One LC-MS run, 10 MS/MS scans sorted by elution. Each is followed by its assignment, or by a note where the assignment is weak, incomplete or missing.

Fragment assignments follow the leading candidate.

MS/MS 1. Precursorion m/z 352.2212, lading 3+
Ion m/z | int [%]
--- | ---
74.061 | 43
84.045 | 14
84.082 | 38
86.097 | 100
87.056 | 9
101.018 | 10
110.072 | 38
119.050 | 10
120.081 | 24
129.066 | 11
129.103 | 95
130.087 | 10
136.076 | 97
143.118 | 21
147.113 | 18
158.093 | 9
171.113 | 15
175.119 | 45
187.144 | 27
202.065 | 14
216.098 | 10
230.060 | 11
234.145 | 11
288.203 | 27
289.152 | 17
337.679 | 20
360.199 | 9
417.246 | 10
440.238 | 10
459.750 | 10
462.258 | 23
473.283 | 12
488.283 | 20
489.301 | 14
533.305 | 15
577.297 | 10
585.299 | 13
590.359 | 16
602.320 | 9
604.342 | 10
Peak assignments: nothing assigned
Peptide call: not identified

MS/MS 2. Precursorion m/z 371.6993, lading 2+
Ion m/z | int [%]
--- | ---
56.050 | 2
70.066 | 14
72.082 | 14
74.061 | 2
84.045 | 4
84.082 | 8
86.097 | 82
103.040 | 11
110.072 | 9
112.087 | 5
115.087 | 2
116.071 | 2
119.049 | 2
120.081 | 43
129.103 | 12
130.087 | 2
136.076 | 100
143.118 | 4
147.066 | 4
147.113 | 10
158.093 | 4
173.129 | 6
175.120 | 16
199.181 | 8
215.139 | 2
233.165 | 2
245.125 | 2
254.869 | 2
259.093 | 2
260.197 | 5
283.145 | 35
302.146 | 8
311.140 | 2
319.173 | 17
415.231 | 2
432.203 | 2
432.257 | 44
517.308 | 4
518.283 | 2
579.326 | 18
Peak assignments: nothing assigned
Peptide call: not identified

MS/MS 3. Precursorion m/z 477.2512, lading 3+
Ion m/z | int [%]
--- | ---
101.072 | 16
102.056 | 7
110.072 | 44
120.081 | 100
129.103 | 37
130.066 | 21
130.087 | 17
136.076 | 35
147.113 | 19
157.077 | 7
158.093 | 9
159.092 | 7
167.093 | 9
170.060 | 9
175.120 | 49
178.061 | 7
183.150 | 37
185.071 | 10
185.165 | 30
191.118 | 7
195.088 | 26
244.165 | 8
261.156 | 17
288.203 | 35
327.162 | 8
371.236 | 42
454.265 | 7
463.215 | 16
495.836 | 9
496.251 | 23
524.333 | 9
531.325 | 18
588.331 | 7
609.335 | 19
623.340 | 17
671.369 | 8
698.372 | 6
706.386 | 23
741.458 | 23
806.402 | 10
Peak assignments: nothing assigned
Peptide call: none found

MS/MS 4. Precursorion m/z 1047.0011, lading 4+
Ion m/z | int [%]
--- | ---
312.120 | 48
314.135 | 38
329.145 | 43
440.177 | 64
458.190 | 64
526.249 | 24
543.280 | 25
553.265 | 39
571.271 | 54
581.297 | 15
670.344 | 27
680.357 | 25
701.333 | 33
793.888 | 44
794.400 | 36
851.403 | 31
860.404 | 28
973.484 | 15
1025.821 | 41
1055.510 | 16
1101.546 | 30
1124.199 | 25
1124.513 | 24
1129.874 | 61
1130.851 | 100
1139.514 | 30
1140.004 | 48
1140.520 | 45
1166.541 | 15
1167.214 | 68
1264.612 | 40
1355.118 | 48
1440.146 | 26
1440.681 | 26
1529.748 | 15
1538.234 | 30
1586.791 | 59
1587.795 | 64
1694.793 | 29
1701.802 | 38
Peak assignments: nothing assigned
Peptide call: not identified

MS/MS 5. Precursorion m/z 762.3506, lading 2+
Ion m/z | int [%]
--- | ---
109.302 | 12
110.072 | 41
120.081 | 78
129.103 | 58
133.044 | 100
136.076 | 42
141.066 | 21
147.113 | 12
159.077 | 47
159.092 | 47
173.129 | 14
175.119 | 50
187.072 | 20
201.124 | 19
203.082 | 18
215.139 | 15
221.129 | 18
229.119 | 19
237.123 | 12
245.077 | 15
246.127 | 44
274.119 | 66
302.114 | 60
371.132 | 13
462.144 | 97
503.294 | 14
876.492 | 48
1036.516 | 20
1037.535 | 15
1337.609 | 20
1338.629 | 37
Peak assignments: nothing assigned
Peptide call: none found

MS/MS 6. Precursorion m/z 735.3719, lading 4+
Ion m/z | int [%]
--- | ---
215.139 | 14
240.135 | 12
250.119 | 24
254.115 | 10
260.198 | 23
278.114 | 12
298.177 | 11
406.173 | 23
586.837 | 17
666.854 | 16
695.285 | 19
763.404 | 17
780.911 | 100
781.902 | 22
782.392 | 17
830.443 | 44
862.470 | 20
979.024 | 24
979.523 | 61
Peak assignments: [(260.20, "y2 +IK"), (586.84, "y11^2+"), (666.85, "y12^2+ +C(+57.02)"), (780.91, "y14^2+ +VE"), (830.44, "y15^2+ +V"), (979.02, "y18^2+ +PSL"), (278.11, "b2 +NY"), (406.17, "b3 +Q"), (695.29, "b6 +MAS"), (250.12, "a2"), (298.18, "internal PSL")]
Peptide call: NYQMASVTSPSLVVEC(+57.02)GGERVESVVIK
Certainty: strong, 90%
Other contenders: none found
Precursor mass error: +0.3 ppm
Matched intensity: 64%
Backbone bonds with an ion: 9 of 26
Order not fixed by the main ion series: N1-Y2, M4-S6, V7-S9, P10-L12, V14-E15, G17-V25, I26-K27

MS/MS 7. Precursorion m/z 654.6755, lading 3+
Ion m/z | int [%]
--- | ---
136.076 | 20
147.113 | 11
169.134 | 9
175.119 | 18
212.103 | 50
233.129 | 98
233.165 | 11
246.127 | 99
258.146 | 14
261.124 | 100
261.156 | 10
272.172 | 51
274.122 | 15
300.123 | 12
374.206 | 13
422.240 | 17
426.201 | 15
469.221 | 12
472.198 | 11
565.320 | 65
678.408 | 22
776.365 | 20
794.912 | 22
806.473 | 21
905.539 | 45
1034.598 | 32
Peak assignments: nothing assigned
Peptide call: unknown

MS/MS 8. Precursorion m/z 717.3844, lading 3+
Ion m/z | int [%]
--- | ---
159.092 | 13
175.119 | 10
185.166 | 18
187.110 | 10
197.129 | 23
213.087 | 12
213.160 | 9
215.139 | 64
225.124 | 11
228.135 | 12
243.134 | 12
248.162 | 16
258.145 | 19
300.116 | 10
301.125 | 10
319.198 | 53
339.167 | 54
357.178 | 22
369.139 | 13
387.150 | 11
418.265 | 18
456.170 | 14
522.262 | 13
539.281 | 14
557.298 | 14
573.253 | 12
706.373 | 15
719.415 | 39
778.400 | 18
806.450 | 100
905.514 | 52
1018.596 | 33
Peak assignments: nothing assigned
Peptide call: unknown

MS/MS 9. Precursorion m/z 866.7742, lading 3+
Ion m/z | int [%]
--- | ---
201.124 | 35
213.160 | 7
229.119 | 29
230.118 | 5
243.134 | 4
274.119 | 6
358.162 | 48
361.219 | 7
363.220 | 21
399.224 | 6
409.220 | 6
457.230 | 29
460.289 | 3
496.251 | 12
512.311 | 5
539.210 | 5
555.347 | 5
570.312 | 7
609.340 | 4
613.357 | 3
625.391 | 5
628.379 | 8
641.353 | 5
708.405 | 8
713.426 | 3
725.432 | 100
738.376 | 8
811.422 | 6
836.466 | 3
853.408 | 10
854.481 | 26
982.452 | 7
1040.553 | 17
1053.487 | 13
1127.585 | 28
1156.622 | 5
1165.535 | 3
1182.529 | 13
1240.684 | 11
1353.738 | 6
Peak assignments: nothing assigned
Peptide call: not identified

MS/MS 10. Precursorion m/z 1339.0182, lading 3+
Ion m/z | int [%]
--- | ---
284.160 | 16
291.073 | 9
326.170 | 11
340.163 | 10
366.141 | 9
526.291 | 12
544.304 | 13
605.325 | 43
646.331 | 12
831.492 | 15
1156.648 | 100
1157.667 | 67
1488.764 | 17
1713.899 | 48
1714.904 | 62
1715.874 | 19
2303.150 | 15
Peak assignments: [(605.33, "y4"), (831.49, "y6 +II"), (1156.65, "y9 +PDI"), (1488.76, "y12 +NSM"), (1713.90, "y14 +PQ"), (544.30, "b5"), (284.16, "b3-H2O"), (526.29, "b5-H2O"), (326.17, "internal PDI"), (340.16, "internal PQN"), (1714.90, "y14 iso1")]
Peptide call: STLLEIEEWLDKLMQLTEEPQNSMPDIIIWMIR
Certainty: weak, 60%
Other contenders: none found

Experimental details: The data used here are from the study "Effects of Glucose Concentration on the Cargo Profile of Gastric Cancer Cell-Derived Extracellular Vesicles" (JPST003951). The sample under study is from Mus musculus. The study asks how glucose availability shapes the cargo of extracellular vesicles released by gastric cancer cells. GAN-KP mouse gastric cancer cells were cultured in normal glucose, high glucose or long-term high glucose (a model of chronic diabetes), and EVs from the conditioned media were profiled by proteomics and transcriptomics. Experimental condition: strain: GAN-KP gastric cancer cells; material: extracellular vesicles from conditioned medium. The protease here was trypsin. For these measurements the instrument was Q Exactive.